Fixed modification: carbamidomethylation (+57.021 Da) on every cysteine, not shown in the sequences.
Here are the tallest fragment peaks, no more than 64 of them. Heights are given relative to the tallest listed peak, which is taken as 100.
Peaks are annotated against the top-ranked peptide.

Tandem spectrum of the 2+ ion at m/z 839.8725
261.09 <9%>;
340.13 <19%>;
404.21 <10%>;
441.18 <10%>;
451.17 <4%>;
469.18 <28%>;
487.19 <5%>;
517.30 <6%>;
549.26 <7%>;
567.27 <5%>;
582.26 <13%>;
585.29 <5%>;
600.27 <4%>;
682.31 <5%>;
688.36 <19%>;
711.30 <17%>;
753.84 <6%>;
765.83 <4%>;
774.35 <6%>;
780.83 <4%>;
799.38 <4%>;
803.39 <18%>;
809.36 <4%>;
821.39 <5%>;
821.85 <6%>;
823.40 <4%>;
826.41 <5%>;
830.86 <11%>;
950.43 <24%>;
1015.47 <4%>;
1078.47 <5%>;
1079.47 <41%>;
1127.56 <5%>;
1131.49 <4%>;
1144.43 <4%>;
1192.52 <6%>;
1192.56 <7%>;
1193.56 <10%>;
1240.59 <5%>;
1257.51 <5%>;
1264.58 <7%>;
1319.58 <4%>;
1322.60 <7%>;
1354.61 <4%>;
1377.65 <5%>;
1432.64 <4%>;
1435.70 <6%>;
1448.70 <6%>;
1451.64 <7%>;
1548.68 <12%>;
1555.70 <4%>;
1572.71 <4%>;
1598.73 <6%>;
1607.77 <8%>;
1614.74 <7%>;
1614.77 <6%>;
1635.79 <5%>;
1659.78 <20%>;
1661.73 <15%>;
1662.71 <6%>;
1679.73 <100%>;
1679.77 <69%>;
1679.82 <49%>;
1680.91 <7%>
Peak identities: 340.13 = b3-H2O | 404.21 = y4 | 469.18 = b4-H2O | 487.19 = b4 | 517.30 = y5 | 582.26 = b5-H2O | 600.27 = b5 | 688.36 = y7 | 711.30 = b6-H2O | 803.39 = y8 | 830.86 = p-H2O(2+) | 950.43 = y9 | 1015.47 = y10-CH4SO | 1079.47 = y10 | 1144.43 = b10-H2O | 1192.56 = y11 | 1257.51 = b11-H2O
Rank 1: EPMELEM(+15.99)DGNIEGAK
Confidence in the match: 0.99
Mods: oxidation on M7
Formula: C68H111N17O28S2
Mass error: +4.7 ppm
Matched intensity: 32%
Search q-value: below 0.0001
Precursor neutral mass: 1677.730 Da
Residues whose order the peaks leave open: E1-E4, G9-N10, E12-K15

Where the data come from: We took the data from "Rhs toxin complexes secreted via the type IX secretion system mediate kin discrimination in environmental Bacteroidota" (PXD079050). Sampled organism(s): Chryseobacterium nematophagum. Experimental condition: material: culture supernatant (secreted proteins); time: overnight culture; extract: TCA precipitation. enzyme=trypsin. The measurements were made on timsTOF HT.